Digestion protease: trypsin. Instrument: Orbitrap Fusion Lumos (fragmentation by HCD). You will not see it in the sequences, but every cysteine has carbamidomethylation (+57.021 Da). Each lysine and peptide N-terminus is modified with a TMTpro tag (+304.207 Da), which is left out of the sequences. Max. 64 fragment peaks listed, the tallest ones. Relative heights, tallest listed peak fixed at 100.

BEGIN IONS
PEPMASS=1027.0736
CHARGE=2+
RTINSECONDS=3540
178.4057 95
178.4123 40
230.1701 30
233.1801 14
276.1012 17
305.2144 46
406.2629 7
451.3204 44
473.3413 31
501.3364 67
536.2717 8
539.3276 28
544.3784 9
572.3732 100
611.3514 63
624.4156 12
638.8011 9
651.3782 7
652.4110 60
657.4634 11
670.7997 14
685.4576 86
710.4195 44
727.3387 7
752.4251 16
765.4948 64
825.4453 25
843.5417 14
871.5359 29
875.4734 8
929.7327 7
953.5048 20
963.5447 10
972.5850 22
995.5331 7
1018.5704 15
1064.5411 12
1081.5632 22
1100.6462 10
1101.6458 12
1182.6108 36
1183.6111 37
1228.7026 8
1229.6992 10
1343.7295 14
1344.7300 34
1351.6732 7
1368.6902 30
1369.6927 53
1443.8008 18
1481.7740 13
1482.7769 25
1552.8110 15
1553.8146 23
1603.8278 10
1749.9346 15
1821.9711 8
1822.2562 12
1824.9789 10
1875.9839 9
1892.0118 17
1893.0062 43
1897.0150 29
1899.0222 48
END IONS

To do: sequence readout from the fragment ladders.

The precursor appears at m/z 1027.0736 with charge 2+; its neutral mass is 2052.133 Da.

y series from the C-terminal end, starting value H2O + H+ (19.018):
y1 451.3204: +432.3026 = K(+304.21)
y2 611.3514: +160.0310 = C(+57.02)
y3 710.4195: +99.0681 = V
y4 825.4453: +115.0258 = D
y5 953.5048: +128.0595 = Q
y6 1081.5632: +128.0584 = Q
y7 1182.6108: +101.0476 = T
y8 1368.6902: +186.0794 = W
y9 1481.7740: +113.0838 = L/I
y10 1552.8110: +71.0370 = A
From the final y ion to the whole peptide (MH+): 500.33 = a gap that could be P + V, after taking off the terminal +304.21

The b ions, taken from the N-terminus, build up from a proton (1.007):
b2 501.3364: +500.3291 = a gap that could be P + V, after taking off the terminal +304.21
b3 572.3732: +71.0368 = A
b4 685.4576: +113.0844 = L/I
b5 871.5359: +186.0783 = W
b6 972.5850: +101.0491 = T
b7 1100.6462: +128.0612 = Q
b8 1228.7026: +128.0564 = Q
b9 1343.7295: +115.0269 = D
Taking water and the last b ion from MH+ leaves 691.40 = an unassigned stretch

Result: <gap 500.3291>ALWTQQDVCK, incomplete where a mass is shown. Each L may be isoleucine.

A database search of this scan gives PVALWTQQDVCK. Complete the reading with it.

[TMTpro]-PV accounts for the 500.3291 gap (calc. 500.328).
Total: 2052.132 Da calculated, 2052.133 Da from the precursor.

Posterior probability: 99%
Assigned peaks:
y1 451.3204
y2 611.3514
y3 710.4195
y4 825.4453
y5 953.5048
y6 1081.5632
y7 1182.6108
y8 1368.6902
y9 1481.7740
y10 1552.8110
b2 501.3364
b3 572.3732
b4 685.4576
b5 871.5359
b6 972.5850
b7 1100.6462
b8 1228.7026
b9 1343.7295
y6-NH3 1064.5411
y8-NH3 1351.6732
a2 473.3413
a3 544.3784
a4 657.4634
a5 843.5417
parent-NH3(2+) 1018.5704
intact tag 305.2144
b7 13C 1101.6458
y7 13C 1183.6111
b8 13C 1229.6992
y10 13C 1553.8146